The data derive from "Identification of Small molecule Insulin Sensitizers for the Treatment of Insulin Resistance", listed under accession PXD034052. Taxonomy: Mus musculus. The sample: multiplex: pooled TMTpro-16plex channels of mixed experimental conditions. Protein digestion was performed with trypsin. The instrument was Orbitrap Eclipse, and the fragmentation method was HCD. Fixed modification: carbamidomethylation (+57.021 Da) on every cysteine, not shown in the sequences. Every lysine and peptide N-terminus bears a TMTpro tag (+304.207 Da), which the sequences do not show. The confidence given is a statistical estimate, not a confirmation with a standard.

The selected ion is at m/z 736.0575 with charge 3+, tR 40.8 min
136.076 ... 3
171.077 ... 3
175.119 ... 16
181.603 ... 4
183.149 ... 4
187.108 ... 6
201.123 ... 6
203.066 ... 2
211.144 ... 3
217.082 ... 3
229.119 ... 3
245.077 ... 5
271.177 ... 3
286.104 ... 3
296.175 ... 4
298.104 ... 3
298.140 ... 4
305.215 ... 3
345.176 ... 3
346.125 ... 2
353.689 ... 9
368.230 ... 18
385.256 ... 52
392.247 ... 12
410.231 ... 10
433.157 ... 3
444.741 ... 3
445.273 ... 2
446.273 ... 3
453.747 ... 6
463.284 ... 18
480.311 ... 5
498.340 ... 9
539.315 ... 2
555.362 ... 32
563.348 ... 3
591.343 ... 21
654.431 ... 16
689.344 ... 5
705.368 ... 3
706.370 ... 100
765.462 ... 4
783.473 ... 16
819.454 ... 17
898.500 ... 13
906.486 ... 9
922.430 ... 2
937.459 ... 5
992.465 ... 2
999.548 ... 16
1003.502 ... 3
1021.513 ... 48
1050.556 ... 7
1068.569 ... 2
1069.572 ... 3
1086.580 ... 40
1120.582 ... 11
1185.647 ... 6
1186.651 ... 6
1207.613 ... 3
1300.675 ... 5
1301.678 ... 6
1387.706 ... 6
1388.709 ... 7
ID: SAQDLSDVSTDEVGIPLR, 0.99
Calculated monoisotopic mass: 2205.1449 Da
Precursor error: +2.6 ppm
Matched intensity: 87%
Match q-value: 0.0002
Source protein: Sorbin and SH3 domain-containing protein 1 (Sorbs1, Q62417)
Measured neutral mass: 2205.151 Da
Order taken from the database: P16-L17
Ions assigned:
136.076 ... 3 <?>
171.077 ... 3 <?>
175.119 ... 16 <y1>
181.603 ... 4 <?>
183.149 ... 4 <internal-IP-CO>
187.108 ... 6 <internal-VS>
201.123 ... 6 <internal-LS>
203.066 ... 2 <internal-SD>
211.144 ... 3 <internal-IP>
217.082 ... 3 <internal-TD>
229.119 ... 3 <internal-DL>
245.077 ... 5 <internal-DE>
271.177 ... 3 <y2-NH3>
286.104 ... 3 <?>
296.175 ... 4 <?>
298.104 ... 3 <?>
298.140 ... 4 <?>
305.215 ... 3 <cleaved tag>
345.176 ... 3 <?>
346.125 ... 2 <internal-TDE>
353.689 ... 9 <?>
368.230 ... 18 <y3-NH3>
385.256 ... 52 <y3>
392.247 ... 12 <b1>
410.231 ... 10 <?>
433.157 ... 3 <internal-STDE>
444.741 ... 3 <?>
445.273 ... 2 <b2-H2O>
446.273 ... 3 <?>
453.747 ... 6 <?>
463.284 ... 18 <b2>
480.311 ... 5 <?>
498.340 ... 9 <y4>
539.315 ... 2 <?>
555.362 ... 32 <y5>
563.348 ... 3 <a3>
591.343 ... 21 <b3>
654.431 ... 16 <y6>
689.344 ... 5 <b4-NH3>
705.368 ... 3 <?>
706.370 ... 100 <b4>
765.462 ... 4 <y7-H2O>
783.473 ... 16 <y7>
819.454 ... 17 <b5>
898.500 ... 13 <y8>
906.486 ... 9 <b6>
922.430 ... 2 <?>
937.459 ... 5 <?>
992.465 ... 2 <?>
999.548 ... 16 <y9>
1003.502 ... 3 <b7-H2O>
1021.513 ... 48 <b7>
1050.556 ... 7 <?>
1068.569 ... 2 <y10-H2O>
1069.572 ... 3 <y10-H2O iso1>
1086.580 ... 40 <y10>
1120.582 ... 11 <b8>
1185.647 ... 6 <y11>
1186.651 ... 6 <y11 iso1>
1207.613 ... 3 <b9>
1300.675 ... 5 <y12>
1301.678 ... 6 <y12 iso1>
1387.706 ... 6 <y13>
1388.709 ... 7 <y13 iso1>